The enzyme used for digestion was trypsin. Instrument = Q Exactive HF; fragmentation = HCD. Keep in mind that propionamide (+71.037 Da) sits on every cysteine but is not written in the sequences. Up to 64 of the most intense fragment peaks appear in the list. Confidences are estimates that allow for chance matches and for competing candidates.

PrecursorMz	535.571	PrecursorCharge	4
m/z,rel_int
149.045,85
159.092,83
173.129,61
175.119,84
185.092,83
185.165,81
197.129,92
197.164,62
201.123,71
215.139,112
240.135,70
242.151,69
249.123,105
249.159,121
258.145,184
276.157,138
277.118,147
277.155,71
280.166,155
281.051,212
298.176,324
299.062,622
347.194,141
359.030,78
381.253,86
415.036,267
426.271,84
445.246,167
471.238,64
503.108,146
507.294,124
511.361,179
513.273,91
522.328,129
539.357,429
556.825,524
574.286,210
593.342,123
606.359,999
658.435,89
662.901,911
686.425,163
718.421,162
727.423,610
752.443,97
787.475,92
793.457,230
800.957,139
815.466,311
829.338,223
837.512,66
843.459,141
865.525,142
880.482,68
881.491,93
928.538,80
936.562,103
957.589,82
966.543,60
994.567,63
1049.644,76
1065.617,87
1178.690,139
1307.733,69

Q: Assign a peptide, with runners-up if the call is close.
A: {"KIPSLFEIVVR(+14.02)PTGQLAEK": "high, 90%"}

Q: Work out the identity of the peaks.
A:
mz,ion
173.129,int SL-CO
185.092,int PS
201.123,int SL
242.151,int QL
249.123,int FE-CO
258.145,y2-H2O
276.157,y2
277.118,int FE
280.166,int IPS-H2O
298.176,int IPS
347.194,y3
426.271,b4
445.246,int PSLF
507.294,y9++
511.361,a5
522.328,b5-NH3
539.357,b5
556.825,y10++
574.286,int PSLFE
606.359,y11++
662.901,y12++
686.425,b6
718.421,y13-H2O++
727.423,y13++
787.475,a7
800.957,y14++
815.466,b7
843.459,y8

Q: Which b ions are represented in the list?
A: b4, b5, b6 and b7.

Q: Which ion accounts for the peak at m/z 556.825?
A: Peak at m/z 556.825, assigned y10++: the last 10 residues (VRPTGQLAEK), charge 2+.

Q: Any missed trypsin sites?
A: The enzyme failed to cut after K1, giving a count of 1.

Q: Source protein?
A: Zinc finger CCCH domain-containing protein 4 (ZC3H4, Q9UPT8), residues 579 to 597.